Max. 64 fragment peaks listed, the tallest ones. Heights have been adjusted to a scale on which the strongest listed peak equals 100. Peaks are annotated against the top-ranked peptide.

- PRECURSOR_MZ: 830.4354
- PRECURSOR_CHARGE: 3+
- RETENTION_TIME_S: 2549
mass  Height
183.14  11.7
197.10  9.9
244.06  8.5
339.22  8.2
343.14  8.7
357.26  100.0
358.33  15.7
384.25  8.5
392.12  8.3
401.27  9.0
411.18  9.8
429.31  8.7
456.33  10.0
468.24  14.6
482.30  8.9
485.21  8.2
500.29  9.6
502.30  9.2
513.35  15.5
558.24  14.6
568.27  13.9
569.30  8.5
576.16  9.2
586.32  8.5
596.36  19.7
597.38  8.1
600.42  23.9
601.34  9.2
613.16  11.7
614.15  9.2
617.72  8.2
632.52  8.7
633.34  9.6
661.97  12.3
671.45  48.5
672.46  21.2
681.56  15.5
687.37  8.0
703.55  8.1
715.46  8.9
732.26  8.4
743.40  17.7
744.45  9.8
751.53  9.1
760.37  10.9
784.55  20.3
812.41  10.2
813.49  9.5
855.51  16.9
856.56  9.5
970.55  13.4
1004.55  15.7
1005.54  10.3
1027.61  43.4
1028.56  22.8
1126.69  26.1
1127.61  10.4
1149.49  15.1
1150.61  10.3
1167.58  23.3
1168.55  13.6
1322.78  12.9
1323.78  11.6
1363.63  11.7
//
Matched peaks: 357.26 y3 | 671.45 y7 | 1027.61 y11 | 1126.69 y12 | 600.42 y6 | 1167.58 b11 | 1028.56 y11 M+1 | 672.46 y7 M+1 | 784.55 y8 | 596.36 b7-NH3 | 743.40 y15^2 or b8-NH3 | 855.51 y9 | 358.33 y3 M+1 | 1004.55 b10 | 513.35 y5 | 1168.55 b11 M+1 | 970.55 y10 | 1322.78 y14 | 661.97 y14^2 | 1363.63 b13 | 1323.78 y14 M+1 | 760.37 b8 or b15^2 | 1127.61 y12 M+1 | 1005.54 b10 M+1 | 456.33 y4 | 500.29 b6 | 856.56 y9 M+1 | 601.34 y6 M+1 | 751.53 b15-H2O^2 | 401.27 a5 | 482.30 b6-H2O | 429.31 b5 | 597.38 b7-NH3 M+1
Proposed peptides:
#1 AGNSVALFEDYPVVGDAIASGVPLK (0.99)
Modified residues: none | Precursor mass error: -0.2 ppm | Bonds covered: 14 of 24 | Precursor neutral mass: 2488.284 Da

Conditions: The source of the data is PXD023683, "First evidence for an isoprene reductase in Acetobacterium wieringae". Sample details: organism: enrichment culture (Acetobacterium wieringae and Comamonas sp.); material: cells; medium: H2/bicarbonate minimal medium; treatment: no isoprene; time: 10 days. Digestion was done with trypsin. Instrument: Orbitrap Fusion Lumos, HCD. Fragments were measured at unit resolution, so match them within 0.5 m/z.